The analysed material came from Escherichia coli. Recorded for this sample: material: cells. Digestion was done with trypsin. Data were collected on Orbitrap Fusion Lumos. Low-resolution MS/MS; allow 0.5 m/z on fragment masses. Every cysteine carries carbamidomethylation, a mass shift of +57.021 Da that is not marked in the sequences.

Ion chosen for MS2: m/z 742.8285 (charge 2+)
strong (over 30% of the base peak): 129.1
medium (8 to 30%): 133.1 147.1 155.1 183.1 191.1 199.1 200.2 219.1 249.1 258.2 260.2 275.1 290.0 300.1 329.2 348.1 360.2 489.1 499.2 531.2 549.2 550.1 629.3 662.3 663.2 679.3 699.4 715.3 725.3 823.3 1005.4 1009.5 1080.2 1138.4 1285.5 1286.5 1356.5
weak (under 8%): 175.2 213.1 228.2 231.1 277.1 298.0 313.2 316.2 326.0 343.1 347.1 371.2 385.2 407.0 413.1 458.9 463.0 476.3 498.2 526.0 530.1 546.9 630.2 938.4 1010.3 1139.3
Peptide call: KAFEADCNCELK
Estimated probability: 99%
Lower-ranked matches: none found
Modified residues: only the fixed ones; Elemental formula: C61H97N17O22S2; Calculated mass: 1483.6436 Da; Cleavages seen: 9 of 11; Observed mass: 1483.642 Da; Residues the ladder does not order: C7-N8, C9-E10
What each peak is:
129.1 → y1-18
260.2 → y2
1009.5 → y8
147.1 → y1
329.2 → b3-18
823.3 → y6
549.2 → y4
200.2 → b2
1138.4 → y9
662.3 → b6
183.1 → b2-17
531.2 → y4-18
1356.5 → y11
1285.5 → y10
1010.3 → y8 13C
1139.3 → y9 13C
938.4 → y7
347.1 → b3
371.2 → y3-18
476.3 → b4